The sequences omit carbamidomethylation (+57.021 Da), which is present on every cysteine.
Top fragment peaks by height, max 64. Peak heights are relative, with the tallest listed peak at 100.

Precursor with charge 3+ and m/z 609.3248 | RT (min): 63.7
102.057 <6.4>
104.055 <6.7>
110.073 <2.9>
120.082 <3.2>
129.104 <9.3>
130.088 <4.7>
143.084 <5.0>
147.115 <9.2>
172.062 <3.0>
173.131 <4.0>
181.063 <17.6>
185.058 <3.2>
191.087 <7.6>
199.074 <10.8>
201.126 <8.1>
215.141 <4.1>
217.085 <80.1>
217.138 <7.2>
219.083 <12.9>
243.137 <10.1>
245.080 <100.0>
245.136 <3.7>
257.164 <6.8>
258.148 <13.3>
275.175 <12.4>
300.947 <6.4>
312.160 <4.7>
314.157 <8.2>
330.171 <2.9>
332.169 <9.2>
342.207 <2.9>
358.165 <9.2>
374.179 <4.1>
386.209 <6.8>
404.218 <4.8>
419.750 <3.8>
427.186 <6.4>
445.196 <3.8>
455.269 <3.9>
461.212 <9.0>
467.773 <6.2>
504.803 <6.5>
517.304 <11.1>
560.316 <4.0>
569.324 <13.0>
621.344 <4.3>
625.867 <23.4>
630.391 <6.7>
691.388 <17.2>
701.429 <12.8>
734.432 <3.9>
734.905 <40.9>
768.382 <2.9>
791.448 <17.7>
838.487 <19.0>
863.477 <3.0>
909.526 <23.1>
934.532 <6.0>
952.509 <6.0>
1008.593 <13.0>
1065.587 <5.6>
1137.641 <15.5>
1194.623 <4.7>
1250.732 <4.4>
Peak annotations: y(1) +K at 147.115; y(2) +Q at 275.175; y(3) +E at 404.218; y(4) +L at 517.304; y(5) +I at 630.391; y(6) +A at 701.429; y(7) +H at 838.487; y(7)++ at 419.750; y(8) +A at 909.526; y(8)++ at 455.269; y(9) +V at 1008.593; y(9)++ at 504.803; y(10) +E at 1137.641; y(10)++ at 569.324; y(11) +I at 1250.732; y(11)++ at 625.867; y(12)++ +M at 691.388; y(13)++ +S at 734.905; y(14)++ +L at 791.448; b(2) +DE at 245.080; b(3) +L at 358.165; b(4) +S at 445.196; y(1)-H2O at 129.104; y(1)-NH3 at 130.088; y(2)-H2O at 257.164; y(2)-NH3 at 258.148; y(3)-H2O at 386.209; y(10)-H2O++ at 560.316; b(4)-H2O at 427.186; a(2) at 217.085; a(3) at 330.171; int. LS-CO at 173.131; int. SM-CO at 191.087; int. LS at 201.126; int. EL-CO at 215.141; int. MI-CO at 217.138; int. SM at 219.083; int. EL at 243.137; int. MI at 245.136; int. LSM-H2O at 314.157; int. LSM at 332.169; int. IEV at 342.207; int. MIE at 374.179; int. ELSM at 461.212; imm. E at 102.057; imm. M at 104.055; imm. H at 110.073
Peptide: DELSMIEVAHAILEQK
Estimated confidence: 99%
Modified residues: none
Elemental formula: C79H132N20O27S
Calculated monoisotopic mass: 1824.9292 Da
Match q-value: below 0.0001
Protein match: Probable DNA-directed RNA polymerase subunit delta (rpoE, A0AAW8RCF8)
Observed mass: 1824.953 Da
Order taken from the database: D1-E2

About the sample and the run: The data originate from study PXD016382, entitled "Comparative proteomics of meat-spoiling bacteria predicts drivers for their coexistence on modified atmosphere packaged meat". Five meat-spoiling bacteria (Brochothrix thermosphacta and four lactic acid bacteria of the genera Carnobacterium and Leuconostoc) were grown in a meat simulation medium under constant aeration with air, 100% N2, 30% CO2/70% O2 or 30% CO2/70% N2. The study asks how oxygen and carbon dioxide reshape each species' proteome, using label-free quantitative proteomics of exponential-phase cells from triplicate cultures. Sample details: material: bacterial cells; medium: meat simulation medium; time: exponential growth phase. Digest: trypsin. Fragmentation was carried out by HCD, with Q Exactive HF-X as the instrument.